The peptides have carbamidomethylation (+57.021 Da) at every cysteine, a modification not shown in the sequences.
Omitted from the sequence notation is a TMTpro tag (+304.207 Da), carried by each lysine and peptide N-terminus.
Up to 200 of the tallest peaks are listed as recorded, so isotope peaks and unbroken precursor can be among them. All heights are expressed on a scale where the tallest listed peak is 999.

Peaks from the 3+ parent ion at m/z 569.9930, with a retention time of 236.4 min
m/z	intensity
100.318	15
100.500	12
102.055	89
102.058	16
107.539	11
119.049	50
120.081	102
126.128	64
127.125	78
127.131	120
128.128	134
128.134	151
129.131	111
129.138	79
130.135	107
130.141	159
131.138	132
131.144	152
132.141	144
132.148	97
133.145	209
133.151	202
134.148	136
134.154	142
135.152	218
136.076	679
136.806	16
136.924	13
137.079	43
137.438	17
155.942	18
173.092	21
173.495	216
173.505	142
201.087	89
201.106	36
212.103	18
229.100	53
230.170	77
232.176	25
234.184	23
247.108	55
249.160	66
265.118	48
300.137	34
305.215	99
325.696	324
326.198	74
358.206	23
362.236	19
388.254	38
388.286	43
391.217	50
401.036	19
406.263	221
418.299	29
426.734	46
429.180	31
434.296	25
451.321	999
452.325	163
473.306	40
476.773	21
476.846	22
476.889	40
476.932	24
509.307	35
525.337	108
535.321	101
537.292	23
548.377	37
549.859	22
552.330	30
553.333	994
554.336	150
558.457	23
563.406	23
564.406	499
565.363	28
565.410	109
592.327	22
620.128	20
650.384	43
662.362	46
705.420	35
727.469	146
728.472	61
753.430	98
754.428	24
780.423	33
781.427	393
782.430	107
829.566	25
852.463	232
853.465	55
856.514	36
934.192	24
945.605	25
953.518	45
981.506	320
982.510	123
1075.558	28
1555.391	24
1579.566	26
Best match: TFPMAEYLK
Posterior probability: 99%
Modified residues: only the fixed ones; Elemental formula: C68[13C]14H128N12[15N]4O20S; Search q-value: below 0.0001; Measured neutral mass: 1706.957 Da
Assigned peaks:
- 102.055: imm E
- 120.081: imm F
- 126.128: reporter
- 127.125: reporter
- 127.131: reporter
- 128.128: reporter
- 128.134: reporter
- 129.131: reporter
- 129.138: reporter
- 130.135: reporter
- 130.141: reporter
- 131.138: reporter
- 131.144: reporter
- 132.141: reporter
- 132.148: reporter
- 133.145: reporter
- 133.151: reporter
- 134.148: reporter
- 134.154: reporter
- 135.152: reporter
- 136.076: imm Y
- 137.079: imm Y iso1
- 173.092: int. AE-CO
- 201.087: int. AE
- 201.106: int. PM-CO
- 229.100: int. PM
- 300.137: int. PMA
- 305.215: intact tag
- 406.263: b1
- 429.180: int. PMAE
- 434.296: y1-NH3
- 451.321: y1
- 452.325: y1 iso1
- 525.337: a2
- 535.321: b2-H2O
- 553.333: b2
- 554.336: b2 iso1
- 564.406: y2
- 565.410: y2 iso1
- 650.384: b3
- 727.469: y3
- 728.472: y3 iso1
- 753.430: a4
- 754.428: a4 iso1
- 781.427: b4
- 782.430: b4 iso1
- 852.463: b5
- 853.465: b5 iso1
- 856.514: y4
- 953.518: a6
- 981.506: b6
- 982.510: b6 iso1

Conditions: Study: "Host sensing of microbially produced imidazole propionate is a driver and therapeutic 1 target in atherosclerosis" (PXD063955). Taxon: Mus musculus. Enzyme used for proteolysis: trypsin. Fragment spectra were generated by HCD and measured on Orbitrap Fusion.